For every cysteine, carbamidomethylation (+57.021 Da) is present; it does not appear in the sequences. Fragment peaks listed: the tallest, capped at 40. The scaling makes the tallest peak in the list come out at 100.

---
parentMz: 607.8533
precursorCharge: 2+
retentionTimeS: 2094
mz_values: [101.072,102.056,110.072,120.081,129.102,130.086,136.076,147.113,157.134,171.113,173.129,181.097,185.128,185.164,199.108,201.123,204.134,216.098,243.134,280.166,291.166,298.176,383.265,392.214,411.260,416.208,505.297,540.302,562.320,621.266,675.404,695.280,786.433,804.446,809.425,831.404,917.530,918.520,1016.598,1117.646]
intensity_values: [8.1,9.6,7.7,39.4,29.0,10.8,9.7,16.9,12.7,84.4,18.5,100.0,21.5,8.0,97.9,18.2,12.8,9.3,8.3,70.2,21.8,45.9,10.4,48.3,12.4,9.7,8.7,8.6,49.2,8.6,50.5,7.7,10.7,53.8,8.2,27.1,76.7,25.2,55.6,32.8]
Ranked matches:
* PTVLELGITGSK - 99%
PTMs: none
Formula: C54H95N13O18
Explained intensity: 81%
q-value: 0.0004
Cleavage: one end was not made by the enzyme
Order taken from the database: G10-S11
Assignments:
147.113  y1
291.166  y3
392.214  y4
505.297  y5
562.320  y6
675.404  y7
804.446  y8
917.530  y9
1016.598  y10
1117.646  y11
199.108  b2
298.176  b3
411.260  b4
540.302  b5
129.102  y1-H2O
130.086  y1-NH3
786.433  y8-H2O
181.097  b2-H2O
280.166  b3-H2O
171.113  a2
383.265  a4
173.129  TV-CO internal
201.123  TV internal
243.134  LE internal
102.056  imm E

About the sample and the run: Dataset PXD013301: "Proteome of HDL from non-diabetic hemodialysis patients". The sample was sourced from Homo sapiens. Conditions of this sample: material: HDL from plasma; clinical group: hemodialysis, non-diabetic. Digestion of the proteins employed trypsin. The experiment used Q Exactive as its mass spectrometer.